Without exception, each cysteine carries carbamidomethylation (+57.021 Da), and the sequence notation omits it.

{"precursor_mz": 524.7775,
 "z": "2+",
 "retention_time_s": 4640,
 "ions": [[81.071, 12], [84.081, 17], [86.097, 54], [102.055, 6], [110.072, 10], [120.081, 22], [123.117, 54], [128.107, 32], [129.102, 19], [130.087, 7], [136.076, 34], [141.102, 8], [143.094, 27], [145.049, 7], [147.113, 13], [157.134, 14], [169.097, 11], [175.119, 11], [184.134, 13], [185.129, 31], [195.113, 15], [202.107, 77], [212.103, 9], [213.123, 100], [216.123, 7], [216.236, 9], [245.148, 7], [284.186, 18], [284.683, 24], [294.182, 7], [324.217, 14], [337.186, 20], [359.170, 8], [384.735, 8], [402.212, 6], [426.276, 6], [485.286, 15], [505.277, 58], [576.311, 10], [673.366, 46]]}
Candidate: [Acetyl]-IGYPAPNFK (leaning, 80%)
Fragment ions: 147.11: y1+ | 294.18: y2+ | 505.28: y4+ | 576.31: y5+ | 673.37: y6+ | 337.19: y6++ | 213.12: b2+ | 129.10: y1-H2O+ | 130.09: y1-NH3+ | 195.11: b2-H2O+ | 128.11: a1+ | 185.13: a2+ | 141.10: int. PA-CO | 169.10: int. PA | 212.10: int. PN | 359.17: int. PNF | 84.08: imm K-NH3 | 86.10: imm L/I | 120.08: imm F | 136.08: imm Y

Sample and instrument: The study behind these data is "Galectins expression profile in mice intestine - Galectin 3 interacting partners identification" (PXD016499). The sample analysed here came from Mus musculus. Experimental condition: strain: C57BL/6; material: jejunum enterocytes. For digestion, trypsin was used. The fragmentation method was HCD.